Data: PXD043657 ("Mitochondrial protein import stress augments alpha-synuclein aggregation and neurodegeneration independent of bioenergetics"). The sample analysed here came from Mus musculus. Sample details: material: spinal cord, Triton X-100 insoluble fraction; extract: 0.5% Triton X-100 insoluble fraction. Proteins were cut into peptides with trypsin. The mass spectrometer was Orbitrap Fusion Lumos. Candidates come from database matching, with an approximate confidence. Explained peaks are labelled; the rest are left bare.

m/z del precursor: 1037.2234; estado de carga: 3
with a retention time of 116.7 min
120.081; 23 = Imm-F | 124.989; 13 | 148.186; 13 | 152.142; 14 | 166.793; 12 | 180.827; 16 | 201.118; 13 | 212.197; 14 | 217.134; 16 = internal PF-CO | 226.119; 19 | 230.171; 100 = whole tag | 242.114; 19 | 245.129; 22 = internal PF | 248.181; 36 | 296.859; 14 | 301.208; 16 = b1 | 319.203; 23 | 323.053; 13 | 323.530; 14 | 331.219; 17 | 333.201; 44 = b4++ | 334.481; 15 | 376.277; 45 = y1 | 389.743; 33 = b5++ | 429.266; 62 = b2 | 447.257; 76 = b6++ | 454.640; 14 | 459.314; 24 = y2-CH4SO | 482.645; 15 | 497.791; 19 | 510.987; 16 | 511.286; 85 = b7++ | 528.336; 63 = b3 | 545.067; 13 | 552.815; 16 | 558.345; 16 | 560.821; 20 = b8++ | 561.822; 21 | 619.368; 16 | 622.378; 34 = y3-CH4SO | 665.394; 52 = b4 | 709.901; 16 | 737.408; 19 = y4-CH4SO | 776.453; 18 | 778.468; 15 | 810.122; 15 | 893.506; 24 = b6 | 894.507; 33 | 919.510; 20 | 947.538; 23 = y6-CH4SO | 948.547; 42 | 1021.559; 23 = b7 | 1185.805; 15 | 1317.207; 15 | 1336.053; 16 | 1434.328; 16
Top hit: [+229.1629]-AQVHLDQVITSPFNTAFPLDYM[+15.9949]K[+229.1629]
Confidence in the match: 90%
Elemental formula: C137[13C]8H223N31[15N]2O40S; Share of listed intensity explained: 56%; Bond coverage: 9 of 22; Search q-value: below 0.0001; Protein match: Ankyrin-2 (Ank2, Q8C8R3); Measured neutral mass: 3108.648 Da; Order not shown by the fragments: I9-M22